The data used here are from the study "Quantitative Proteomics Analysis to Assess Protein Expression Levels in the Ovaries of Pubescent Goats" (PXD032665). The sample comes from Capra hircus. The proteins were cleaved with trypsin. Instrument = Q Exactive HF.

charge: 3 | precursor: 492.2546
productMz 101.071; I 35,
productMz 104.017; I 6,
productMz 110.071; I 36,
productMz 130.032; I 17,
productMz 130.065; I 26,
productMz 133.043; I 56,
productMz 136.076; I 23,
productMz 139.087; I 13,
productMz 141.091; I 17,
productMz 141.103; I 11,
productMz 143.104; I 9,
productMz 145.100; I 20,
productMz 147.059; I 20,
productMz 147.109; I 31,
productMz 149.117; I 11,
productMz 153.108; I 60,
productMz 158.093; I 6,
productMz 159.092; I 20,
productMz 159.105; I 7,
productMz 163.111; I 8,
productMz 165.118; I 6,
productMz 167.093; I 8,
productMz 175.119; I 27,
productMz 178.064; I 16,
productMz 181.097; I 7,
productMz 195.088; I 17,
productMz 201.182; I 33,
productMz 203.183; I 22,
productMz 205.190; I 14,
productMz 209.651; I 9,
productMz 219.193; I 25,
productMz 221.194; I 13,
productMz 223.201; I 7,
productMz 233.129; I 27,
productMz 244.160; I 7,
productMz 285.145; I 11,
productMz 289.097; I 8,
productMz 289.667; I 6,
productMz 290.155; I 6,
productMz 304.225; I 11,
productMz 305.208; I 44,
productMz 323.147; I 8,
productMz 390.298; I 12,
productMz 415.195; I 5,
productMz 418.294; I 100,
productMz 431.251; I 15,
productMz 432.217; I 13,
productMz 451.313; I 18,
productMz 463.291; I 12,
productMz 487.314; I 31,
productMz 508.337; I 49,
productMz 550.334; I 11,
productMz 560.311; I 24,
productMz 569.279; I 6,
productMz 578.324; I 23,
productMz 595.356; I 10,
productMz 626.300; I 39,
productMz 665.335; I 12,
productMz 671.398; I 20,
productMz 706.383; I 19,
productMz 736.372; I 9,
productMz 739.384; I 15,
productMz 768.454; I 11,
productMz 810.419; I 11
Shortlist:
1) (+304.21)-WC(+71.04)AIGHQER [75%]
Neutral mass: 1473.742 Da
Assigned peaks: 175.119 is y1; 432.217 is y3; 569.279 is y4; 285.145 is y4++; 626.300 is y5; 739.384 is y6; 810.419 is y7; 665.335 is b2; 736.372 is b3; 158.093 is y1-NH3; 415.195 is y3-NH3; 463.291 is a1; 101.071 is Imm-Q; 110.071 is Imm-H; 159.092 is Imm-W